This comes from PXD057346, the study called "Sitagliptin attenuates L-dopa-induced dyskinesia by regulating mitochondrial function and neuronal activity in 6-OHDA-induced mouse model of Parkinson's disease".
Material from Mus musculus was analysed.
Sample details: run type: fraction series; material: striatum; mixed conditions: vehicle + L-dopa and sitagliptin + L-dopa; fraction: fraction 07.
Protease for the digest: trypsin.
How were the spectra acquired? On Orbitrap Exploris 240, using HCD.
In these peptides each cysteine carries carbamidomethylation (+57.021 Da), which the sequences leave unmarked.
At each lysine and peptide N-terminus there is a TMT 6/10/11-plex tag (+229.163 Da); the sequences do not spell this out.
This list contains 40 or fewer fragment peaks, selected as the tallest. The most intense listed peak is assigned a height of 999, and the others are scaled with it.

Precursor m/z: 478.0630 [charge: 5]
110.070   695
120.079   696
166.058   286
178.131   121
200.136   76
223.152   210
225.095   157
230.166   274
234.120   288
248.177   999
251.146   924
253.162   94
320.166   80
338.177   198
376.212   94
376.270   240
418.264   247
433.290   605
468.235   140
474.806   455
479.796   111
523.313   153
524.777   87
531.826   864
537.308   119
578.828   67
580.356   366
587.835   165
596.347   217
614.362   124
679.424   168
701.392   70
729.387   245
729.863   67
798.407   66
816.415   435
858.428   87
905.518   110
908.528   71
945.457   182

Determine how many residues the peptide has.
It contains 17 residues.

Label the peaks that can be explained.
531.83 -> y7++; 120.08 -> immonium F; 110.07 -> immonium H; 433.29 -> y2; 474.81 -> y6++; 580.36 -> y3; 230.17 -> intact tag; 418.26 -> y5++; 376.27 -> y1; 596.35 -> y8++; 679.42 -> y4; 587.84 -> y8-NH3++; 225.10 -> int. HS; 523.31 -> y7-NH3++; 376.21 -> b5++; 524.78 -> b8-H2O++

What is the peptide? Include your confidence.
1. LHSPSLSDEENLRVFGK | confident, 99%

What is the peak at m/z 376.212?
At m/z 376.212 the ion is b5++, which denotes the first 5 residues (LHSPS), charge 2+.

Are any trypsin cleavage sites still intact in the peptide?
Missed sites: 1, after R13.

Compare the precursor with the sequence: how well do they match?
-11.4 ppm, based on a calculated m/z of 478.0684.